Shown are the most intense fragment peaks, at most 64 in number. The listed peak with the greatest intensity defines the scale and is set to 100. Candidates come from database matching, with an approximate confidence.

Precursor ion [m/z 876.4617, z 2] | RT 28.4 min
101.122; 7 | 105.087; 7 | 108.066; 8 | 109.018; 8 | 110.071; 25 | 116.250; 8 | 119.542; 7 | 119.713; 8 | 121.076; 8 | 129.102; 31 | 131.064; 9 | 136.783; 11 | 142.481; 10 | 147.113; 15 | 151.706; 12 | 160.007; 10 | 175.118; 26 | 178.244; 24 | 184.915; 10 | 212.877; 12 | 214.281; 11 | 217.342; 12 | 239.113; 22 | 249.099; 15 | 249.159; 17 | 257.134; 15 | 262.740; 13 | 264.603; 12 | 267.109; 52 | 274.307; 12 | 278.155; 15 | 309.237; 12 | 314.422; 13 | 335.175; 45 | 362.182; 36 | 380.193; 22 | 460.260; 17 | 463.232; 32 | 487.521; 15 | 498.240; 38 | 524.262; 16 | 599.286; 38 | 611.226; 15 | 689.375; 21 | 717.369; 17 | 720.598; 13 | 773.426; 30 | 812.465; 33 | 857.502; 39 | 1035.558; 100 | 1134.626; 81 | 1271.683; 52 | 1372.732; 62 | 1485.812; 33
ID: HEITHVYVGVGGQSIR
Est. probability: 0.90
Runners-up: none
Mods: none | Calculated monoisotopic mass: 1750.9115 Da | Share of listed intensity explained: 51% | From protein: Cell division protein FtsA (ftsA, A0A2M8TW97) | Position in protein: 70-85 | Protein's organism: Prevotella intermedia | Precursor neutral mass: 1750.909 Da | Residues the ladder does not order: H1-E2, Y7-V8, G9-I15
Fragment annotation: 110.071 immonium H | 175.118 y1 | 239.113 a2 | 249.099 b2-H2O | 267.109 b2 | 362.182 b3-H2O | 380.193 b3 | 463.232 b4-H2O | 689.375 a6 | 717.369 b6 | 773.426 y8 | 1035.558 y10 | 1134.626 y11 | 1271.683 y12 | 1372.732 y13 | 1485.812 y14

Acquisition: Sample species: Prevotella intermedia ATCC 25611 = DSM 20706. Recorded for this sample: strain: ATCC 25611; medium: brain-heart infusion and tryptic soy broth with hemin, vitamin K and cysteine; time: 24 h growth. Protease for the digest: trypsin. Source instrument: Orbitrap Fusion Lumos.